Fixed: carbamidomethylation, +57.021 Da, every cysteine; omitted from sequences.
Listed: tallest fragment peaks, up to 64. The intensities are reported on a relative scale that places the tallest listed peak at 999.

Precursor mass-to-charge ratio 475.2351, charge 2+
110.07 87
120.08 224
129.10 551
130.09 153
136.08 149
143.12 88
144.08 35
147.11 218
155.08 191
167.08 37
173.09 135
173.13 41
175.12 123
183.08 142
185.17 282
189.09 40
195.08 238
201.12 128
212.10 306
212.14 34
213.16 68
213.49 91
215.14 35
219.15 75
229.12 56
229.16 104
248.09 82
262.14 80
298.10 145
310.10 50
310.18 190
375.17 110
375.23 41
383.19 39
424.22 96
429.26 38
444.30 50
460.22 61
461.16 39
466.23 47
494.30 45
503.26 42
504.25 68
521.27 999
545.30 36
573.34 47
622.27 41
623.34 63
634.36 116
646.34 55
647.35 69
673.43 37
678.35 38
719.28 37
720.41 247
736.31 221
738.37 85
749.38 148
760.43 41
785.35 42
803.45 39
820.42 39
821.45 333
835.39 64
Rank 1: EADLPNYK
Estimated probability: 99%
Modifications: none
Elemental formula: C42H64N10O15
Intensity explained: 44%
Cleavages seen: 7 of 7
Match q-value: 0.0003
Termini: one end was not made by the enzyme
Residues the ladder does not order: none
Assigned peaks:
129.10 y_1-H2O
130.09 y_1-NH3
136.08 imm. Y
147.11 y_1
173.09 a_2
183.08 b_2-H2O
298.10 b_3-H2O
310.18 y_2
375.17 PNY internal
424.22 y_3
466.23 precursor-H2O^2
503.26 y_4-H2O
504.25 y_4-NH3
521.27 y_4
634.36 y_5
749.38 y_6
785.35 b_7-H2O
820.42 y_7

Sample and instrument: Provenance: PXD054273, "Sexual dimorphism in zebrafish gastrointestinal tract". Taxonomy: Danio rerio. Label-free proteomics of the zebrafish gastrointestinal tract to identify proteins underlying sexual dimorphism in digestion, absorption and drug metabolism. The sample: material: gastrointestinal tract. The peptides come from proteins digested with trypsin. Fragmentation: HCD; instrument: Q Exactive HF.